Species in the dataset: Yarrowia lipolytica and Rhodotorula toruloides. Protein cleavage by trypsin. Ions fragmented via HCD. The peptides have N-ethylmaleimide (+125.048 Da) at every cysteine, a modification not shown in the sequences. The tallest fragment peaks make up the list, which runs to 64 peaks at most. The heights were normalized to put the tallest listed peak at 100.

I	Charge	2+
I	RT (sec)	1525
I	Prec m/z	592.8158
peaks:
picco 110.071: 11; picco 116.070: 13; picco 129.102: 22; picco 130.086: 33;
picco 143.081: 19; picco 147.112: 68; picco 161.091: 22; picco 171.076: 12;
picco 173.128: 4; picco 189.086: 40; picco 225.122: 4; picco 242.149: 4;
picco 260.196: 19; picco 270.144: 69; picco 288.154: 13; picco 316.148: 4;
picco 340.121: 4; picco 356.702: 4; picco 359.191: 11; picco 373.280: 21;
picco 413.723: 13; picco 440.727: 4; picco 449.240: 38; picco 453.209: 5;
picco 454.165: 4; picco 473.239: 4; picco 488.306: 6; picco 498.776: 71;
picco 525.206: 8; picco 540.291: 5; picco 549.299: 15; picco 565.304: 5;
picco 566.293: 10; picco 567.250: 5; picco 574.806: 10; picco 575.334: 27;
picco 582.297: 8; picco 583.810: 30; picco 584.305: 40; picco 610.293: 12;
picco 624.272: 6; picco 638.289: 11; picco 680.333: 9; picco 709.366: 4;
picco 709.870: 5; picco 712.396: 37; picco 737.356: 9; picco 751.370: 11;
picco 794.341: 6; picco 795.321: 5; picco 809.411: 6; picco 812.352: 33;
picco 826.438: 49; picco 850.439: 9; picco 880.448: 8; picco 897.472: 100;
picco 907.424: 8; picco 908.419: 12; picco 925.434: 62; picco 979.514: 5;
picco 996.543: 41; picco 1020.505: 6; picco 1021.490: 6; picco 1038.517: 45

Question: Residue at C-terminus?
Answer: K, lysine.

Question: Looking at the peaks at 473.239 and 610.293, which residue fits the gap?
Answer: Between the peaks lies a gap of 137.054, matching histidine (H), for which the residue mass is 137.059.

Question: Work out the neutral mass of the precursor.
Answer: M = (m/z − 1.00728) × 2 = 1183.617 Da.

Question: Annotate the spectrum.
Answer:
110.07  immonium H
129.10  y1-H2O
130.09  y1-NH3
147.11  y1
161.09  a2
171.08  b2-H2O
189.09  b2
260.20  y2
270.14  b3-H2O
288.15  b3
316.15  internal SDL
340.12  internal HSD
356.70  y6^2
359.19  b4
373.28  y3
413.72  y7^2
440.73  y8-NH3^2
449.24  y8^2
453.21  internal HSDL
454.17  internal NHSD
473.24  b5
488.31  y4
498.78  y9^2
540.29  y10-H2O^2
549.30  y10^2
575.33  y5
582.30  a6
583.81  precursor-H2O^2
584.31  precursor-NH3^2
610.29  b6
712.40  y6
794.34  b8-H2O
795.32  b8-NH3
809.41  y7-NH3
812.35  b8
826.44  y7
880.45  y8-NH3
897.47  y8
907.42  b9-H2O
925.43  b9
979.51  y9-NH3
996.54  y9
1020.51  b10-H2O
1021.49  b10-NH3
1038.52  b10

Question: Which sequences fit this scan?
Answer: {"STVANHSDLIK": "99%"}

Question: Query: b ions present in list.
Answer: b2, b3, b4, b5, b6, b8, b9 and b10.

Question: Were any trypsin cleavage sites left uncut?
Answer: Count: 0.

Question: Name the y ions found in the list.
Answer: y1, y2, y3, y4, y5, y6, y7, y8, y9 and y10.